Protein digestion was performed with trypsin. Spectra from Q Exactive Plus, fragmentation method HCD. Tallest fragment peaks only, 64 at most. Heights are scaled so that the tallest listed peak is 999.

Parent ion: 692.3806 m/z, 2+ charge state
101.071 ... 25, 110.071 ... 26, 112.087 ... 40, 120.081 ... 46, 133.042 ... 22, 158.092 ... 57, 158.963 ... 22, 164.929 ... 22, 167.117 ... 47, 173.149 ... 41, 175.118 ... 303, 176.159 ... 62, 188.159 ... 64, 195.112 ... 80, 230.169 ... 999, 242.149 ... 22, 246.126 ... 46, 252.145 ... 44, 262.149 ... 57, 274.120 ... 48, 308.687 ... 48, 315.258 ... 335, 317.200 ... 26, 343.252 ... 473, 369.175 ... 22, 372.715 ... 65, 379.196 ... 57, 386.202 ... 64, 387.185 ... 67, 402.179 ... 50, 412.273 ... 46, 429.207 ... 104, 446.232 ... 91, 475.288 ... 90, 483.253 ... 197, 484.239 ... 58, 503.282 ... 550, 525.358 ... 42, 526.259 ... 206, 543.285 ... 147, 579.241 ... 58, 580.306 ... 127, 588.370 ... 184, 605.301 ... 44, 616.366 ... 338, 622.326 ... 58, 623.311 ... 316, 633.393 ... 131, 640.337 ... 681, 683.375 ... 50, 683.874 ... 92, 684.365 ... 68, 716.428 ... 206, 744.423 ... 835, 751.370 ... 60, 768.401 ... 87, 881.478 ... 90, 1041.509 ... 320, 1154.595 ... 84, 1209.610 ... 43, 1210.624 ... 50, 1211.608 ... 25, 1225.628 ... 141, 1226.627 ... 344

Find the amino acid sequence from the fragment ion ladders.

Charge 2+ and m/z 692.3806 put the neutral mass of the precursor at 1382.747 Da.

y series (read from the C-terminus; start 19.018, water plus a proton):
y1 175.118: +156.100 = R
y2 262.149: +87.031 = S
y4 446.232: +184.083 = a gap consistent with P + S
y5 543.285: +97.053 = P
y6 640.337: +97.052 = P
y7 768.401: +128.064 = Q
y8 881.478: +113.077 = L/I
y9 1041.509: +160.031 = C(+57.02)
Beyond the last y ion, up to the whole peptide (MH+): 342.24 = L/I with the terminal +229.16

b ladder (N-terminus first), start = proton (1.007):
b1 343.252: +342.245 = L/I with the terminal +229.16
b2 503.282: +160.030 = C(+57.02)
b3 616.366: +113.084 = L/I
b4 744.423: +128.057 = Q

So far the sequence reads [TMT6plex]-LC[Carbamidomethyl]LQPP(184.083 Da)SR, with masses in place of the unread parts. Leu and Ile weigh the same, so both are written L.

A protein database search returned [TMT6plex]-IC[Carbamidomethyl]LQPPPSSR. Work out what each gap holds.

- PS: calculated 184.085, observed 184.083
The peptide's calculated mass is 1382.754 Da.

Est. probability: 99%
Assigned peaks: y(1) at 175.12; y(2) at 262.15; y(4) at 446.23; y(5) at 543.29; y(6) at 640.34; y(7) at 768.40; y(8) at 881.48; y(9) at 1041.51; b(1) at 343.25; b(2) at 503.28; b(3) at 616.37; b(4) at 744.42; y(1)-NH3 at 158.09; y(4)-NH3 at 429.21; y(5)-NH3 at 526.26; y(6)-H2O at 622.33; y(6)-NH3 at 623.31; y(7)-NH3 at 751.37; a(1) at 315.26; a(2) at 475.29; a(3) at 588.37; a(4) at 716.43; p-H2O++ at 683.38; internal PP-CO at 167.12; internal PP at 195.11; internal LQ at 242.15; internal C[Carbamidomethyl]L-CO at 246.13; internal C[Carbamidomethyl]L at 274.12; internal PPSS at 369.18; internal PPPS at 379.20; internal C[Carbamidomethyl]LQ at 402.18; imm. Q at 101.07; imm. R-NH3 at 112.09; imm. C(cam) at 133.04; intact tag at 230.17